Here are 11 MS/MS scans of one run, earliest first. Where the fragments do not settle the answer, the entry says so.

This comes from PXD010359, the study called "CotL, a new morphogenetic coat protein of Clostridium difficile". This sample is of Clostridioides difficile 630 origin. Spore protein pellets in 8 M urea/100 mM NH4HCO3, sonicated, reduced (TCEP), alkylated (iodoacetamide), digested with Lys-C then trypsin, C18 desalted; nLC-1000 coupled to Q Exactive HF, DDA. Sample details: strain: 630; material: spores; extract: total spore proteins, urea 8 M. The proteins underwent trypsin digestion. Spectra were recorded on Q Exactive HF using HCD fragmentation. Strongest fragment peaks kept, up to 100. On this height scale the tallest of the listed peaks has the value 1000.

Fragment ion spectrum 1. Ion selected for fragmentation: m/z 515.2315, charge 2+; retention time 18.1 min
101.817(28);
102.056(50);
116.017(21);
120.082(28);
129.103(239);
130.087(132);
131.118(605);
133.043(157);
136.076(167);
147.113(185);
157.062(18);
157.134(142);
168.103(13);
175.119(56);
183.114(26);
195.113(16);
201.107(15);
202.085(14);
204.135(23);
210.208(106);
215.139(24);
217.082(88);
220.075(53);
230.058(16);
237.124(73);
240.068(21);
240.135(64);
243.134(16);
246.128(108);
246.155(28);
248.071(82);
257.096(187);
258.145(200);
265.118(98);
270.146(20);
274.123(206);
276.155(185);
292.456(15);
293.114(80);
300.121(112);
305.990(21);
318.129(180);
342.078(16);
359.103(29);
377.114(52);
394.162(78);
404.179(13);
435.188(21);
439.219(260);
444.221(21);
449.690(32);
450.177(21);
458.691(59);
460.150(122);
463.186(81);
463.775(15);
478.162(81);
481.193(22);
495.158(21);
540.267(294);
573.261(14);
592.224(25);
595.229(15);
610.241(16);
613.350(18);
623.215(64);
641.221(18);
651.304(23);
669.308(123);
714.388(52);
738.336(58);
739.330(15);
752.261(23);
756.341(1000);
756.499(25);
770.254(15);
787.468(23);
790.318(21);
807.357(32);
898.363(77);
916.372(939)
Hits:
  IC(cam)SETYEK (prob. 0.99)
Molecular formula: C43H68N10O17S
Mass error: -0.0 ppm
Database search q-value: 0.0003
Ions assigned: 147.113 is y1, 276.155 is y2, 439.219 is y3, 540.267 is y4, 669.308 is y5, 756.341 is y6, 916.372 is y7, 458.691 is y7++, 274.123 is b2, 129.103 is y1-H2O, 130.087 is y1-NH3, 258.145 is y2-H2O, 651.304 is y5-H2O, 738.336 is y6-H2O, 898.363 is y7-H2O, 449.690 is y7-H2O++, 450.177 is y7-NH3++, 246.128 is a2, 217.082 is internal SE, 220.075 is internal C(cam)S-CO, 230.058 is internal C(cam)S-H2O, 237.124 is internal TY-CO, 248.071 is internal C(cam)S, 265.118 is internal TY, 293.114 is internal YE, 300.121 is internal SET-H2O, 318.129 is internal SET, 359.103 is internal C(cam)SE-H2O, 377.114 is internal C(cam)SE, 394.162 is internal ETY, 478.162 is internal C(cam)SET, 481.193 is internal SETY, 102.056 is E immonium, 133.043 is C(cam) immonium, 136.076 is Y immonium

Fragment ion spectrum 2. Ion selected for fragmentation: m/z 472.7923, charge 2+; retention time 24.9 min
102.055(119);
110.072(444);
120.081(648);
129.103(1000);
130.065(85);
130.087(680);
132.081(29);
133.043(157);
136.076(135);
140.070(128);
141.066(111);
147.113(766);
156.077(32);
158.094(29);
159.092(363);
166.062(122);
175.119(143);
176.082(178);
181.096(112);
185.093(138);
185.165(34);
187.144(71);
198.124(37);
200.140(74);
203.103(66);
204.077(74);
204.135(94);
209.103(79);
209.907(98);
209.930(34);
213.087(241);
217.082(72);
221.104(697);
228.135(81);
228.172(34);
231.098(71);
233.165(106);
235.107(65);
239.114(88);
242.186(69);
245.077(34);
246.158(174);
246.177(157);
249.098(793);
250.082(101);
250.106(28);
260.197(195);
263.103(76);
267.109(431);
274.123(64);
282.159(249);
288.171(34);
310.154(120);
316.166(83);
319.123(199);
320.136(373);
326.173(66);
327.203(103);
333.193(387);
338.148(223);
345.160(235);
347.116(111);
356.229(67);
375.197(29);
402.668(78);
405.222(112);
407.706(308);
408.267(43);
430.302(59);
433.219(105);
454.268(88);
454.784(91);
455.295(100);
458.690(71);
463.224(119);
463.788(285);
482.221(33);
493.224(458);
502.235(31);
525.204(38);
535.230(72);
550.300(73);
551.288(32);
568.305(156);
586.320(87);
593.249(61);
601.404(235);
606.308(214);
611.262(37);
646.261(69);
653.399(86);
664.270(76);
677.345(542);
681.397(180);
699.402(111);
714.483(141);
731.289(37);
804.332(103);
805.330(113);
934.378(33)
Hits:
  ETIKNIVK (prob. 0.90)
Molecular formula: C42H77N11O13
Mass error: -0.2 ppm
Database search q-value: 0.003
Ions assigned: 147.113 is y1, 246.177 is y2, 601.404 is y5, 714.483 is y6, 408.267 is y7++, 231.098 is b2, 586.320 is b5, 699.402 is b6, 129.103 is y1-H2O, 130.087 is y1-NH3, 228.172 is y2-H2O, 455.295 is y4-H2O, 213.087 is b2-H2O, 326.173 is b3-H2O, 454.268 is b4-H2O, 568.305 is b5-H2O, 681.397 is b6-H2O, 102.055 is a1, 203.103 is a2, 463.788 is prec-H2O++, 327.203 is internal NIV, 356.229 is internal IKN
Probable second peptide in the scan: EHAIC(cam)WK/2 at m/z 472.23, with 267.109 is b2, 333.193 is y2, 338.148 is b3, 493.224 is y3, 606.308 is y4, 611.262 is b5, 677.345 is y5

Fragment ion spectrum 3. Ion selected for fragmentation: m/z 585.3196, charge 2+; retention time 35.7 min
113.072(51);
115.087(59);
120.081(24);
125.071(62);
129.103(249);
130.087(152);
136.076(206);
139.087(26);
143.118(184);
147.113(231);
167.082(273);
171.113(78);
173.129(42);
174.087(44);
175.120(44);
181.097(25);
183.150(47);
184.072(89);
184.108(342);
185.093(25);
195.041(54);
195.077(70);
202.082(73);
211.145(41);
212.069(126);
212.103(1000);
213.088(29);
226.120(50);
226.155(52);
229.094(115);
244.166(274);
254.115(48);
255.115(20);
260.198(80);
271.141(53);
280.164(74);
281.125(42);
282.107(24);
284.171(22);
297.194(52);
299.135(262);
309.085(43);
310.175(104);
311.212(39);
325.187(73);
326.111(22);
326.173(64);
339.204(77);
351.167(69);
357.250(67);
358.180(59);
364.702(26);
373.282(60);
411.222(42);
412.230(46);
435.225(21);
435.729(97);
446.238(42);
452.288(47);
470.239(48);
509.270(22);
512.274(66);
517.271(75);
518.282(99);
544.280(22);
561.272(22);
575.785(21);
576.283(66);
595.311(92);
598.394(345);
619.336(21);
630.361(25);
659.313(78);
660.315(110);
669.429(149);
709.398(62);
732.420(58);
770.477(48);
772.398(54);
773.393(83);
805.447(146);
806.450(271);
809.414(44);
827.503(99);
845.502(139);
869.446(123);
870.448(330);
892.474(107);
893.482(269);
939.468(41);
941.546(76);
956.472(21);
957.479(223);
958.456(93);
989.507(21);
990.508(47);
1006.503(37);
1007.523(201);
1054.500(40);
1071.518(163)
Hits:
  NNNGTAPGAILK (prob. 0.98)
Molecular formula: C49H84N16O17
Mass error: +3.9 ppm
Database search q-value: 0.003
Ions assigned: 147.113 is y1, 260.198 is y2, 373.282 is y3, 598.394 is y6, 669.429 is y7, 770.477 is y8, 827.503 is y9, 941.546 is y10, 229.094 is b2, 129.103 is y1-H2O, 130.087 is y1-NH3, 212.069 is b2-NH3, 326.111 is b3-NH3, 1006.503 is b11-NH3

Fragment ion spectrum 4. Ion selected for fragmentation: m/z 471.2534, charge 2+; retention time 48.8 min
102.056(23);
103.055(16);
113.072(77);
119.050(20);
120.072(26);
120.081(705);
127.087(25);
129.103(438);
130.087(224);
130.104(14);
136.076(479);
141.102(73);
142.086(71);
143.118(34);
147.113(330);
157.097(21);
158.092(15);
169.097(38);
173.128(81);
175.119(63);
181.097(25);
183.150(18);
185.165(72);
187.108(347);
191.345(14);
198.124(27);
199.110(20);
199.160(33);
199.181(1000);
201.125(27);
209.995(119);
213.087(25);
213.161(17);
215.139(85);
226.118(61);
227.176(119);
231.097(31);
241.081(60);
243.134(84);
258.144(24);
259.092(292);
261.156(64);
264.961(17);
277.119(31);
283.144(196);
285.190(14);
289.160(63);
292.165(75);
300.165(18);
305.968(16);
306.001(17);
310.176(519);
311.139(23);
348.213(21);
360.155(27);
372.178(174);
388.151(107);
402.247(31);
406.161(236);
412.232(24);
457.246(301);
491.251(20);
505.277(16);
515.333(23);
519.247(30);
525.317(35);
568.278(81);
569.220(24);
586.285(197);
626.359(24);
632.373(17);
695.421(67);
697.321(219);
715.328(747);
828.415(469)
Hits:
  IIEEFYK (prob. 0.98)
Molecular formula: C46H68N8O13
Mass error: +1.8 ppm
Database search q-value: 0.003
Ions assigned: 147.113 is y1, 310.176 is y2, 457.246 is y3, 586.285 is y4, 715.328 is y5, 828.415 is y6, 227.176 is b2, 129.103 is y1-H2O, 130.087 is y1-NH3, 292.165 is y2-H2O, 568.278 is y4-H2O, 697.321 is y5-H2O, 199.181 is a2, 215.139 is internal IE-CO, 231.097 is internal EE-CO, 241.081 is internal EE-H2O, 243.134 is internal IE, 259.092 is internal EE, 277.119 is internal EF, 283.144 is internal FY-CO, 311.139 is internal FY, 372.178 is internal IEE, 388.151 is internal EEF-H2O, 406.161 is internal EEF, 519.247 is internal IEEF, 569.220 is internal EEFY, 102.056 is E immonium, 120.081 is F immonium, 136.076 is Y immonium, 130.104 is y1-H2O isotope

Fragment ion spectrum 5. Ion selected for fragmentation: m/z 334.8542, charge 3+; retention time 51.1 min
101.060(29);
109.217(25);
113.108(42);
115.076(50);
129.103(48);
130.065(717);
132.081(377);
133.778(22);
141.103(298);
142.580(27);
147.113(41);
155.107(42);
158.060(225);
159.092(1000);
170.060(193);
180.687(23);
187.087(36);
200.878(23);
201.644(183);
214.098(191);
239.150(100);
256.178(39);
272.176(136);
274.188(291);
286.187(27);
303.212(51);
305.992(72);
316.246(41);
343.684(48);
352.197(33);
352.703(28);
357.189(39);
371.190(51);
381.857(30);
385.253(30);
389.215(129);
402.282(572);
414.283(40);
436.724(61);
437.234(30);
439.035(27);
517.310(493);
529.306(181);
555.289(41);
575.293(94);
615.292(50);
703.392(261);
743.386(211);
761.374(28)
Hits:
  IWWDVRK (prob. 0.90)
Molecular formula: C49H71N13O10
Mass error: -3.9 ppm
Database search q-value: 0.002
Ions assigned: 147.113 is y1, 303.212 is y2, 402.282 is y3, 201.644 is y3++, 517.310 is y4, 703.392 is y5, 352.197 is y5++, 129.103 is y1-H2O, 286.187 is y2-NH3, 385.253 is y3-NH3, 343.684 is y5-NH3++, 436.724 is y6-NH3++, 272.176 is a2, 256.178 is internal VR, 159.092 is W immonium

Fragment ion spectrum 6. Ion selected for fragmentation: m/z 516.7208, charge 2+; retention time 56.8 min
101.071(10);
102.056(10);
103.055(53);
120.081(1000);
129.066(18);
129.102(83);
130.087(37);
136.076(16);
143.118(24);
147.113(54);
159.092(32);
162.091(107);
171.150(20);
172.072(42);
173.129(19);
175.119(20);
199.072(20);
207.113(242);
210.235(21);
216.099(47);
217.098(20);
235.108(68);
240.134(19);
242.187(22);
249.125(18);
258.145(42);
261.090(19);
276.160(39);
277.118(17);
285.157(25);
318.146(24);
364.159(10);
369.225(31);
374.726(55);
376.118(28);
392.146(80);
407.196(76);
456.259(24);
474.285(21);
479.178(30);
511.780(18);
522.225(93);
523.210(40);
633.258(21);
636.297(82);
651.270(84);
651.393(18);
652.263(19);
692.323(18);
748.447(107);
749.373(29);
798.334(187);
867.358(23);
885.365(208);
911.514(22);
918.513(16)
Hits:
  FSFEDMEK (prob. 0.99)
Molecular formula: C46H65N9O16S
Mass error: +0.0 ppm
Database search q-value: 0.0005
Ions assigned: 147.113 is y1, 276.160 is y2, 407.196 is y3, 522.225 is y4, 651.270 is y5, 798.334 is y6, 885.365 is y7, 235.108 is b2, 129.102 is y1-H2O, 130.087 is y1-NH3, 258.145 is y2-H2O, 633.258 is y5-H2O, 867.358 is y7-H2O, 217.098 is b2-H2O, 207.113 is a2, 249.125 is internal FE-CO, 261.090 is internal ME, 277.118 is internal FE, 376.118 is internal EDM, 392.146 is internal FED, 479.178 is internal SFED, 102.056 is E immonium, 120.081 is F immonium

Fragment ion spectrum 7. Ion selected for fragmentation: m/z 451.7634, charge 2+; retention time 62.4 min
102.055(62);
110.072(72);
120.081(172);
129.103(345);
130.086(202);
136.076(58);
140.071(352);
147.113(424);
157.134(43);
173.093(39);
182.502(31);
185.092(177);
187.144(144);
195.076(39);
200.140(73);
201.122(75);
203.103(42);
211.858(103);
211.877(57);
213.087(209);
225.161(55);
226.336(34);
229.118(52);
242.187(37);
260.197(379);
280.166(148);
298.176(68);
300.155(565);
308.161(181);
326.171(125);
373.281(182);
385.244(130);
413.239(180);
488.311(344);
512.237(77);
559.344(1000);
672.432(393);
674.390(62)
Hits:
  ETIADIIK (prob. 0.99)
Molecular formula: C40H71N9O14
Mass error: +0.2 ppm
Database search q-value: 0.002
Ions assigned: 147.113 is y1, 260.197 is y2, 373.281 is y3, 488.311 is y4, 559.344 is y5, 672.432 is y6, 129.103 is y1-H2O, 130.086 is y1-NH3, 242.187 is y2-H2O, 213.087 is b2-H2O, 326.171 is b3-H2O, 512.237 is b5-H2O, 102.055 is a1, 203.103 is a2, 201.122 is internal DI-CO, 229.118 is internal DI, 300.155 is internal IAD, 413.239 is internal IADI

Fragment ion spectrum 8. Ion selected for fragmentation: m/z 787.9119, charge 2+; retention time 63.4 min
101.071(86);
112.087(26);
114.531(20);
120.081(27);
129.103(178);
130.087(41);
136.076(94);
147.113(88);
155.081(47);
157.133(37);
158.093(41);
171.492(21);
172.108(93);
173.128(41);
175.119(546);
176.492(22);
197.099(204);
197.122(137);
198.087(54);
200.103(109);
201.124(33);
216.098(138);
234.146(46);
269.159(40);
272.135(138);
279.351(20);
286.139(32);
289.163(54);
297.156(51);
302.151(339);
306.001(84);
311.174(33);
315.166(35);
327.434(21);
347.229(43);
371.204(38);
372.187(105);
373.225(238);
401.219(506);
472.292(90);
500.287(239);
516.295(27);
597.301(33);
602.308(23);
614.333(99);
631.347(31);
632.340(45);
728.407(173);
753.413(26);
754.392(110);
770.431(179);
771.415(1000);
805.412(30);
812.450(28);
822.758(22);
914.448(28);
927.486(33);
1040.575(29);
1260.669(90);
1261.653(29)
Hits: no confident match

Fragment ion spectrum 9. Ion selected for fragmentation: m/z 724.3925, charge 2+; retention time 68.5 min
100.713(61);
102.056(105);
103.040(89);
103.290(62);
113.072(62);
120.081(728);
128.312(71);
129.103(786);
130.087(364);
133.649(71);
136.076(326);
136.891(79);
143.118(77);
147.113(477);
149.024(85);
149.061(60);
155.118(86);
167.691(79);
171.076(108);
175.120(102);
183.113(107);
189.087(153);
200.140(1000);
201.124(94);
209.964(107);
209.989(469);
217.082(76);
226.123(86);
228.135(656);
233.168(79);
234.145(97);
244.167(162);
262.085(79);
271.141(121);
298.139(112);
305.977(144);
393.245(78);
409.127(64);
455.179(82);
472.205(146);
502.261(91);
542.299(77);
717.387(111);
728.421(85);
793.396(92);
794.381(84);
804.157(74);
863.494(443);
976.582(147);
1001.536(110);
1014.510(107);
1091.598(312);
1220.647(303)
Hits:
  NLEDIGGIDKFVK (prob. 0.95)
Molecular formula: C65H106N16O21
Mass error: -1.0 ppm
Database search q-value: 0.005
Ions assigned: 147.113 is y1, 393.245 is y3, 863.494 is y8, 976.582 is y9, 1091.598 is y10, 1220.647 is y11, 228.135 is b2, 472.205 is b4, 129.103 is y1-H2O, 130.087 is y1-NH3, 455.179 is b4-NH3, 200.140 is a2, 102.056 is E immonium, 120.081 is F immonium

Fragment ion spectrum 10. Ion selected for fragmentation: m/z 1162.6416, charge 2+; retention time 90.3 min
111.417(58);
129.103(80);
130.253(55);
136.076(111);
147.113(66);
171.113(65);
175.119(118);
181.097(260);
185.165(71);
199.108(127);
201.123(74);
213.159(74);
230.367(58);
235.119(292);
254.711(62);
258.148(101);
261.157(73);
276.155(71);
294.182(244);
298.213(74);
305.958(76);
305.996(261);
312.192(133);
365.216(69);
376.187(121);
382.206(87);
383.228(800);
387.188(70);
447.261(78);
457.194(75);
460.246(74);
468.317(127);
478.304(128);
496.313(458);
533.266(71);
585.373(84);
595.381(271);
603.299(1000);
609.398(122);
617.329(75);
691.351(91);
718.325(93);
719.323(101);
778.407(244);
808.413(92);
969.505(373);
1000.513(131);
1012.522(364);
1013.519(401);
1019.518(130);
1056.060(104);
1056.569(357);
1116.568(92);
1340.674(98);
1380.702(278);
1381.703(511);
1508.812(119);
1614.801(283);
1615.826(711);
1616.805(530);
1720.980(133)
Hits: no confident match

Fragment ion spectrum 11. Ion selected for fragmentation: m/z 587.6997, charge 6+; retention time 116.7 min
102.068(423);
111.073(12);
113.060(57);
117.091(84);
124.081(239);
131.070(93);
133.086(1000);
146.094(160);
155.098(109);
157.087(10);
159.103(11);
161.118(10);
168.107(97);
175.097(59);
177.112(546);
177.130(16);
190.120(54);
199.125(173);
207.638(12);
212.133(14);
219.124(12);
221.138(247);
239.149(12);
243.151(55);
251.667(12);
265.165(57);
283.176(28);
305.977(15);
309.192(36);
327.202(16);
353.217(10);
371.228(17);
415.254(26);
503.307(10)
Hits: unknown